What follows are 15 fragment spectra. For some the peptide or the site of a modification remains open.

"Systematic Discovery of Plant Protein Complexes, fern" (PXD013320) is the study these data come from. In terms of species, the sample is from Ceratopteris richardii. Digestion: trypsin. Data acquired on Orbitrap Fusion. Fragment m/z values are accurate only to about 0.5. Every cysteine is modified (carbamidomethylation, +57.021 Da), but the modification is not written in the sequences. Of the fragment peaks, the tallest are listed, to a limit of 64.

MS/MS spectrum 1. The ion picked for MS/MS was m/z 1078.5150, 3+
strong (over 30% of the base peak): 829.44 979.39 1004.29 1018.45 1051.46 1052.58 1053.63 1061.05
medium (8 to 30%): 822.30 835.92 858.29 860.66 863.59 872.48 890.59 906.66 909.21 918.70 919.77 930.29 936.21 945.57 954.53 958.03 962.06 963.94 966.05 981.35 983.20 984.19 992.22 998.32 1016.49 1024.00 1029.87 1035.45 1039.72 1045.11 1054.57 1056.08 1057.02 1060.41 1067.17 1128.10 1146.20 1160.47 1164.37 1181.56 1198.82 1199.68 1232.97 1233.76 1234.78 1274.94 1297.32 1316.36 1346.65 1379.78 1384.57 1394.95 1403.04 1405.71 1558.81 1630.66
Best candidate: YQNIVNILHETAM(+15.99)ISSGFFPENSAEYGGK via the M+1 peak - 45% or something else - 55%
Neutral mass: 3232.523 Da (M+1 peak)
Interpreted peaks: 1051.46 y10, 1052.58 y10 13C, 1018.45 b18++, 1198.82 y11, 1199.68 y11 13C, 954.53 y9

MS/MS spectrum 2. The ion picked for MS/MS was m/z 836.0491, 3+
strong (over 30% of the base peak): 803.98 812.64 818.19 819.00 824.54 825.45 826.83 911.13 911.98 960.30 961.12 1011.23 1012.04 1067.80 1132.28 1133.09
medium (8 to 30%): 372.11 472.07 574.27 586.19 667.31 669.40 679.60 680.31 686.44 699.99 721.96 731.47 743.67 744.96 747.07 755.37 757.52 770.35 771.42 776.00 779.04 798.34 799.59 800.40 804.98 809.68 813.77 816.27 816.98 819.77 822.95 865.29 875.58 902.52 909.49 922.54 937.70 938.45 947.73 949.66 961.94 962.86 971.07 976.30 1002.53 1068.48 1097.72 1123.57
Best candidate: LEELTVNTTTTDEDLHMEEER via the M+1 peak - 85% or something else - 15%
Modified residues: none
Elemental formula: C102H165N27O44S
Explained intensity: 23%
Neutral mass: 2505.125 Da (M+1 peak)
Interpreted peaks: 1011.23 y17++, 911.13 y15++, 1132.28 y19++, 1067.80 y18++, 960.30 y16++, 799.59 b7, 586.19 b5, 372.11 b3, 667.31 b6-H2O

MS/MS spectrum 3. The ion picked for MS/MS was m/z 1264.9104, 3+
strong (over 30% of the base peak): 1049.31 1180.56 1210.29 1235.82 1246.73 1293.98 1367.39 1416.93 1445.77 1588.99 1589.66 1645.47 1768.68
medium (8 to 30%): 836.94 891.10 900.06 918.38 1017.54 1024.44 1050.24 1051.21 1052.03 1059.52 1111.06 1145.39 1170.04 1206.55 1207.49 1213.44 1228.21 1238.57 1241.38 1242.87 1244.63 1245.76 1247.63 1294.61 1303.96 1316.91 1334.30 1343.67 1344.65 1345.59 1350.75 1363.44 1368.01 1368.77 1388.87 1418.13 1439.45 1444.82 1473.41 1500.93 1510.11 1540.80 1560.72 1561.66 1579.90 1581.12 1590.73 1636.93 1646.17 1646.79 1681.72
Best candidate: EQSSALGTEGVFVQ(+0.98)DDESDEKPVPDDVSITEDPEK - 25% or EQSSALGTEGVFVQDDESDEKPVPDDVSITEDPEK via the M+1 peak - 5% or something else - 70%
Neutral mass: 3791.709 Da
Interpreted peaks for the leading candidate: 1589.66 y29++, 1445.77 y26++, 1367.39 y24++, 1588.99 b30++, 1416.93 y25++, 1293.98 y23++, 1768.68 y33++, 1244.63 y22++, 1540.80 y14, 1059.52 b11, 1560.72 y28++, 1681.72 y31++, 918.38 y8, 1017.54 y9, 1646.79 b16-H2O, 1206.55 b12, 1510.11 y27++, 1646.17 y30++, 1388.87 b26++

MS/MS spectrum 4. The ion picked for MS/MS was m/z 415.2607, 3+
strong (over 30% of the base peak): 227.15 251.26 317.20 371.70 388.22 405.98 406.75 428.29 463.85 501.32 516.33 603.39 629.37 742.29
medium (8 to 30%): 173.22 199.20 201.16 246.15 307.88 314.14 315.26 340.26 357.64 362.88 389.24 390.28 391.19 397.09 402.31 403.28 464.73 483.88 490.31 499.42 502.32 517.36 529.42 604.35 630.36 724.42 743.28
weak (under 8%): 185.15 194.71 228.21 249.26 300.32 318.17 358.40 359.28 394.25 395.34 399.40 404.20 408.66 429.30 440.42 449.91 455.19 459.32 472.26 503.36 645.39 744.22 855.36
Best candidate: none found
Neutral mass: 1242.760 Da

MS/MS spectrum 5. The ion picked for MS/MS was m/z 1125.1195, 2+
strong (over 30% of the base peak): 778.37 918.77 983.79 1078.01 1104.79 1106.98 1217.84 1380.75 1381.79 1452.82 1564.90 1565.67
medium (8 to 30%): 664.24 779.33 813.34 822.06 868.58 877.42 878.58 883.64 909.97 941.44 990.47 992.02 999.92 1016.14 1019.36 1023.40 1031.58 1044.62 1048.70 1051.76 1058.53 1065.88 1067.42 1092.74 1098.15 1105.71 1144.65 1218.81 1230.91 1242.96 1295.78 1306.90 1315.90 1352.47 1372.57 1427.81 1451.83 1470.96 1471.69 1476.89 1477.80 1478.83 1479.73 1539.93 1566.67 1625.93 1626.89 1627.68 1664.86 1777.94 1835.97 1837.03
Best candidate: GLIEPISSAYINLVNADFIAK via the M+1 peak - 98%
Modified residues: none
Elemental formula: C104H166N24O31
Explained intensity: 47%
Neutral mass: 2248.224 Da (M+1 peak)
Interpreted peaks: 918.77 y17++, 1104.79 y10, 1380.75 y12, 778.37 y7, 1381.79 y12 13C, 1452.82 b14-H2O, 1217.84 y11, 1625.93 y15, 990.47 y9, 1218.81 y11 13C, 1626.89 y15 13C, 1451.83 y13, 868.58 b9, 1835.97 y17, 1144.65 b11, 779.33 y7 13C, 1105.71 y10 13C, 1031.58 b10, 877.42 y8, 1470.96 b14, 1837.03 y17 13C, 664.24 y6

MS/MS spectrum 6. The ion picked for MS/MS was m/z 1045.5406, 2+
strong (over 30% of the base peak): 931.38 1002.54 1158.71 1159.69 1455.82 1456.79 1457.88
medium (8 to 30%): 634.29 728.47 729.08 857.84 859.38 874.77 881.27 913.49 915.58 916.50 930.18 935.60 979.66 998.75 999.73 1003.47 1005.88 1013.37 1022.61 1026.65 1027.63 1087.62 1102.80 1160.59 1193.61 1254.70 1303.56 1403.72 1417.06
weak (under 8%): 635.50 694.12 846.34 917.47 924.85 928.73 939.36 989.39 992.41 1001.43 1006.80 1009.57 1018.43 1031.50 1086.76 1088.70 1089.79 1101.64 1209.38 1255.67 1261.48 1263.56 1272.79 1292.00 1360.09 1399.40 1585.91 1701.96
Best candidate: FDELEPSIGVSGPSSVVLEK via the M+1 peak - 90%
Modified residues: none
Elemental formula: C93H149N21O33
Explained intensity: 52%
Neutral mass: 2089.067 Da (M+1 peak)
Interpreted peaks: 1456.79 y15 13C, 1455.82 y15, 1158.71 y12, 1159.69 y12 13C, 1002.54 y10, 931.38 b8, 1003.47 y10 13C, 913.49 b8-H2O, 915.58 y9, 728.47 y15++, 634.29 b5, 916.50 y9 13C, 1254.70 y13-NH3, 1087.62 b10, 1101.64 y11, 1088.70 b10 13C, 1255.67 y13-NH3 13C

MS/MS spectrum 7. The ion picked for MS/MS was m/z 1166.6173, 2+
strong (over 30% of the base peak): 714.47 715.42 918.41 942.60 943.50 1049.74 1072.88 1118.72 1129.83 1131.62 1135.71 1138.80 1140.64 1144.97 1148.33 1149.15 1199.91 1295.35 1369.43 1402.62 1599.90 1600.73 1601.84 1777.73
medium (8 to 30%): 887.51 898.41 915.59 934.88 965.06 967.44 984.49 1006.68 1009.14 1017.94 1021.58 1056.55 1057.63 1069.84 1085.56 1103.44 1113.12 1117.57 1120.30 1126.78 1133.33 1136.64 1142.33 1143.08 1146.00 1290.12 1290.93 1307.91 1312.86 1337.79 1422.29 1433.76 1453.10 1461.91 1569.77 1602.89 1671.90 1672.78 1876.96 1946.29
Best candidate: EGITIFAPADEAFAALPAASLQK via the M+1 peak - 35% or something else - 65%
Neutral mass: 2331.220 Da (M+1 peak)
Interpreted peaks: 1600.73 y16 13C, 1599.90 y16, 714.47 y7, 1433.76 b14, 898.41 y9

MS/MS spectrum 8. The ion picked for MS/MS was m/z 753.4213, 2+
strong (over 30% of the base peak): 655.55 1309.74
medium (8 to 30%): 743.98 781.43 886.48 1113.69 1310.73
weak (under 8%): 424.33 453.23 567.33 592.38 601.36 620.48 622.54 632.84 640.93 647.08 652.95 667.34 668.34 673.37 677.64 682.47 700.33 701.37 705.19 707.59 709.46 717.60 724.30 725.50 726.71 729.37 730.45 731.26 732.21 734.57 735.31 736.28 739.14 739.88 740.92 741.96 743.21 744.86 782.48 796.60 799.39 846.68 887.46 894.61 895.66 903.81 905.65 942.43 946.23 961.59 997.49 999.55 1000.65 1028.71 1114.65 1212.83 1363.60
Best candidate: PVPVNISVVGYYAK - 99%
Modified residues: none
Elemental formula: C72H112N16O19
Error: -0.6 ppm
Explained intensity: 61%
Neutral mass: 1504.828 Da
Interpreted peaks: 655.55 y12++, 1309.74 y12, 1310.73 y12 13C, 781.43 y7-H2O, 886.48 y8, 743.98 parent-H2O++, 1113.69 y10, 682.47 y6-H2O, 601.36 y5, 700.33 y6, 1114.65 y10 13C, 999.55 y9, 620.48 b6, 799.39 y7, 905.65 b9, 592.38 a6, 707.59 b7, 1212.83 y11, 701.37 y6 13C

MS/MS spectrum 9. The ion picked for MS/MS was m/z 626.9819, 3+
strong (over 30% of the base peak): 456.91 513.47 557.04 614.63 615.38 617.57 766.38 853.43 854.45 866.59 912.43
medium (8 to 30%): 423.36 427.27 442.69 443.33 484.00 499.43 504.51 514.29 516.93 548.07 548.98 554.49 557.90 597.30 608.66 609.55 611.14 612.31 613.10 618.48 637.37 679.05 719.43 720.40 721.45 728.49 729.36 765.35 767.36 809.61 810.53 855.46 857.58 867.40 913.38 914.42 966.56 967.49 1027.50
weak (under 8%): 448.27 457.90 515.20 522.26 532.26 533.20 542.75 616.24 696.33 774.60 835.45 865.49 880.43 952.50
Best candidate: QAHEDLAFLSEDVYLK via the M+1 peak - 99%
Modified residues: none
Elemental formula: C85H128N20O28
Explained intensity: 55%
Neutral mass: 1877.924 Da (M+1 peak)
Interpreted peaks: 853.43 y7, 513.47 b9++, 866.59 b15++, 766.38 y6, 854.45 y7 13C, 557.04 b10++, 912.43 b8, 456.91 b8++, 484.00 y8++, 765.35 b7, 728.49 b13++, 913.38 b8 13C, 637.37 y5, 767.36 y6 13C, 966.56 y8, 423.36 y3, 679.05 b12++, 612.31 b11-H2O++, 857.58 b15-H2O++, 967.49 y8 13C, 427.27 y7++, 522.26 y4, 835.45 y7-H2O

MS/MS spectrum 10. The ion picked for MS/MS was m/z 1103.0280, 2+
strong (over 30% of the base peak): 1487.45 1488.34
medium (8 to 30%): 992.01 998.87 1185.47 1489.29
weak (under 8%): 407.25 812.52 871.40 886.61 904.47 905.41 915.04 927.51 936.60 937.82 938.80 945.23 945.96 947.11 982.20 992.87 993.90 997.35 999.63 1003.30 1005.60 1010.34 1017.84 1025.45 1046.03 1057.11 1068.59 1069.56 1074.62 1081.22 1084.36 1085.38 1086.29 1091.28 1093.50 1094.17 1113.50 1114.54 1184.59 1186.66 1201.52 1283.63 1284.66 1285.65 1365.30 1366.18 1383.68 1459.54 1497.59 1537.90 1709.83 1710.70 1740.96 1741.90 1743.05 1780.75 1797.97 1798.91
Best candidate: QTFSPFNVVAWDGNYAPYK via the M+1 peak - 70% or QTFSPFN(+0.98)VVAWDGNYAPYK - 15%
Neutral mass: 2204.041 Da (M+1 peak)
Interpreted peaks for the leading candidate: 1283.63 y11, 1284.66 y11 13C, 1184.59 y10, 812.52 y7, 904.47 b8-NH3, 1113.50 y9, 1740.96 y15, 407.25 y3, 1114.54 y9 13C, 1093.50 parent-H2O++, 1797.97 b16, 1780.75 b16-NH3, 1074.62 b10-NH3, 927.51 y8, 1741.90 y15 13C, 1798.91 b16 13C, 905.41 b8-NH3 13C

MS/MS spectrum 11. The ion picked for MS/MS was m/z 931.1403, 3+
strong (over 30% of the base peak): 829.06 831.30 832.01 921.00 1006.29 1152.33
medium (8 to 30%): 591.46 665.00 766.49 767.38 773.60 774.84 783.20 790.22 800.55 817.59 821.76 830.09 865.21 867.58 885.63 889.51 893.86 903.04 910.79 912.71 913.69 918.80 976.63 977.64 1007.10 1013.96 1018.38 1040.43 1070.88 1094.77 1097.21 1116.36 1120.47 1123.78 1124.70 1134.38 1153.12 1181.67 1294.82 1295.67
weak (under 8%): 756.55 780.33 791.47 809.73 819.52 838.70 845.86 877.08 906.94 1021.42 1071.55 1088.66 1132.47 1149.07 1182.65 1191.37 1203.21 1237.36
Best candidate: TTDGIYEGIAIGGDVFPGSTLSDHVLR via the M+1 peak - 90%
Modified residues: none
Elemental formula: C123H192N32O42
Explained intensity: 39%
Neutral mass: 2790.399 Da (M+1 peak)
Interpreted peaks: 1152.33 y22++, 829.06 y16++, 1006.29 y20++, 921.00 y18++, 1070.88 y21++, 885.63 y17++, 800.55 y15++, 1134.38 b23++ or b11, 976.63 b20++, 1294.82 y25++, 1181.67 y11, 591.46 y11++, 1182.65 y11 13C, 1021.42 b10, 791.47 y15-H2O++, 780.33 b7, 1237.36 y24++

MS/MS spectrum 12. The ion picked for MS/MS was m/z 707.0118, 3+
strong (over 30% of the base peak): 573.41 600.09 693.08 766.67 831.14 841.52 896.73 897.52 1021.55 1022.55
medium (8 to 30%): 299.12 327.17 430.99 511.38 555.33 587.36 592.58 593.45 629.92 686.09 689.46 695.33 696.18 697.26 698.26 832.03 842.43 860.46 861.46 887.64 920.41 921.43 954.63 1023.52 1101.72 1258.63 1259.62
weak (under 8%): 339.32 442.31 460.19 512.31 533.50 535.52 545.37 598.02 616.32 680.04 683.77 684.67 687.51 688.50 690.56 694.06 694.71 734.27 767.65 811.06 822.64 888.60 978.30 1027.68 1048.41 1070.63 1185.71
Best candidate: YYMEFWKPIPTNEPFR via the M+1 peak - 99%
Modified residues: none
Elemental formula: C103H140N22O25S
Explained intensity: 52%
Neutral mass: 2118.014 Da (M+1 peak)
Interpreted peaks: 841.52 b13-H2O++, 896.73 y14++, 600.09 y10++, 831.14 y13++, 766.67 y12++, 693.08 y11++, 573.41 b8++, 430.99 y7++, 860.46 y7, 511.38 y12+++, 1258.63 b9, 920.41 b6, 861.46 y7 13C, 299.12 a2, 1259.62 b9 13C, 327.17 b2, 887.64 y14-H2O++, 629.92 b9++, 587.36 b4, 1048.41 b7, 734.27 b5, 978.30 y15++, 1070.63 y9

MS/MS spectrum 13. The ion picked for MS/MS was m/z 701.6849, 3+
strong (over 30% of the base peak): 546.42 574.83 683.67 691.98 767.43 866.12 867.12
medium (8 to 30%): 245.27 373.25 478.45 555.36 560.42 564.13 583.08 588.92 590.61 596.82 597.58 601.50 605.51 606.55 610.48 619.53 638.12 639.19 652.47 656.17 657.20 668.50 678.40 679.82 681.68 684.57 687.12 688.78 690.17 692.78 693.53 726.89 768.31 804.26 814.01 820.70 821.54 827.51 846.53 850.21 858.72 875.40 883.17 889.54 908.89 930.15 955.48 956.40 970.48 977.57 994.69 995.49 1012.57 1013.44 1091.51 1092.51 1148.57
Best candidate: PFKPEVEQGPQVDETQFK - 99%
Modified residues: none
Elemental formula: C95H143N23O31
Error: +0.4 ppm
Explained intensity: 43%
Neutral mass: 2102.033 Da
Specificity: one end was not made by the enzyme
Interpreted peaks: 866.12 y15++, 546.42 y9++, 574.83 y10++, 767.43 y6, 1012.57 b9, 955.48 b8, 930.15 y16++, 652.47 y5, 956.40 b8 13C, 827.51 b7, 373.25 b3, 768.31 y6 13C, 1148.57 y10, 1091.51 y9, 619.53 b11++, 478.45 b8++, 245.27 b2, 1013.44 b9 13C, 610.48 b11-H2O++, 555.36 b10++, 1092.51 y9 13C

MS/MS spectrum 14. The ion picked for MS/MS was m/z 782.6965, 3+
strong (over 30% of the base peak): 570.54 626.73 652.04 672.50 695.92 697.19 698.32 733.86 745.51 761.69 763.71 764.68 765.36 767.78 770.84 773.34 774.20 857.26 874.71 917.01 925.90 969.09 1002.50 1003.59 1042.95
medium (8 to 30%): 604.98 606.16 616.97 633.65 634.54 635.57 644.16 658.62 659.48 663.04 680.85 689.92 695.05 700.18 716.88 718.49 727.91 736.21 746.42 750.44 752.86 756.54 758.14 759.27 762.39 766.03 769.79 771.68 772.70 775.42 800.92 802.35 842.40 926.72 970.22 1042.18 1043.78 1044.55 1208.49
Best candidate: FNFSHGSHEYHQETLENLR via the M+1 peak - 99%
Modified residues: none
Elemental formula: C103H145N31O33
Explained intensity: 28%
Neutral mass: 2345.068 Da (M+1 peak)
Interpreted peaks: 969.09 y16++, 1002.50 y8, 857.26 y14++, 925.90 y15++, 874.71 y7, 570.54 y9++, 672.50 b11++, 1042.95 y17++, 1003.59 y8 13C, 745.51 y6, 652.04 y10++, 800.92 b13++, 759.27 b7-H2O, 736.21 b12++, 746.42 y6 13C

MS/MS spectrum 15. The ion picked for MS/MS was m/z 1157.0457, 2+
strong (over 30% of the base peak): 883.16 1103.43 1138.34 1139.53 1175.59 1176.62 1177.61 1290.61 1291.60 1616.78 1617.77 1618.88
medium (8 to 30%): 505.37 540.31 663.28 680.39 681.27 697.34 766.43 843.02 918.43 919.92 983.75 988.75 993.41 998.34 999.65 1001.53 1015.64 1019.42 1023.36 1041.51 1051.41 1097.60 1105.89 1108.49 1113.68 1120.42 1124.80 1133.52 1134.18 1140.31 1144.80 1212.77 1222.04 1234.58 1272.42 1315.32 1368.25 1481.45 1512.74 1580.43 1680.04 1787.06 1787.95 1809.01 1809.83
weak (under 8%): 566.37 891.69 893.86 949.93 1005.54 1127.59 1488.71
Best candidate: NVANQGLPTQN(+0.98)GVTHFEAGDSR - 90%
Modified residues: deamidation on N11
Elemental formula: C96H149N31O36
Error: -0.6 ppm
Explained intensity: 37%
Neutral mass: 2312.077 Da
Interpreted peaks: 1175.59 y11, 1176.62 y11 13C, 1616.78 y15, 1290.61 y12, 1291.60 y12 13C, 766.43 a8, 918.43 y8, 1019.42 y9, 680.39 b7-NH3, 505.37 y5, 697.34 b7, 1041.51 y20-H2O++, 1001.53 y9-H2O, 1809.83 b17 13C, 1809.01 b17, 566.37 b6-H2O, 1005.54 b10-H2O, 893.86 y17++